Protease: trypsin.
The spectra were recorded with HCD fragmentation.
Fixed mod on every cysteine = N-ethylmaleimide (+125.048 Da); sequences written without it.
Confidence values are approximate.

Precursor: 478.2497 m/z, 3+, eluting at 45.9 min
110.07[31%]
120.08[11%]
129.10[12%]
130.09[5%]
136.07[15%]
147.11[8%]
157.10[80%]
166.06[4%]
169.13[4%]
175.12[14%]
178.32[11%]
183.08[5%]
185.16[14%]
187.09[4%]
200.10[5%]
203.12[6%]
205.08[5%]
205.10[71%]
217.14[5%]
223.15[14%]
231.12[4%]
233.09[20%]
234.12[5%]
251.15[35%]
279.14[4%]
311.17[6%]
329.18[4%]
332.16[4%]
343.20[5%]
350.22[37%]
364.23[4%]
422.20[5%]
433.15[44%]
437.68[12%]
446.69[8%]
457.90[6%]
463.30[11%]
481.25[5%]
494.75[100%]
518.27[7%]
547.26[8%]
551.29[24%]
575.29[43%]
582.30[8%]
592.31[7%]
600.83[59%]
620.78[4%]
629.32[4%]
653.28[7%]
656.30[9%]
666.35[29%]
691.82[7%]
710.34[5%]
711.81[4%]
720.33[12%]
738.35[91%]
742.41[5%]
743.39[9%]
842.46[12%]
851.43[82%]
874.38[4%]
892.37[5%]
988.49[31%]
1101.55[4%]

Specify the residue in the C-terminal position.
That is arginine (R).

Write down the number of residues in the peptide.
Its length is 12 residues.

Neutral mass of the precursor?
Applying (m/z − 1.00728) × 3 yields 1431.727 Da.

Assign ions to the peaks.
y1 +R (175.12), y4 +NQT (518.27), y5 +G (575.29), y6 +Y (738.35), y7 +L (851.43), y8 +H (988.49), y8++ (494.75), y9++ +I (551.29), y10++ +V (600.83), y11++ +M (666.35), b2 +TM (233.09), b3 +V (332.16), b5 +IH (582.30), y5-H2O++ (279.14), y10-NH3++ (592.31), a2 (205.10), int MV-CO (203.12), int IH-CO (223.15), int MV (231.12), int IH (251.15), int VIH (350.22), int IHL (364.23), int VIHL (463.30), immonium H (110.07), immonium Y (136.07)

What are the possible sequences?
TMVIHLYGNQTR
Conf.: high, 99%

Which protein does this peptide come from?
DNA replication licensing factor MCM7 (FGENESH: predicted gene_7.214, A0A0K3CGA6, Rhodotorula toruloides), residues 282 to 293.

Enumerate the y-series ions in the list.
y1, y4, y5, y6, y7, y8, y9, y10 and y11.

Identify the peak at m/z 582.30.
The m/z 582.30 peak is b5, meaning the first 5 residues (TMVIH), charge 1+.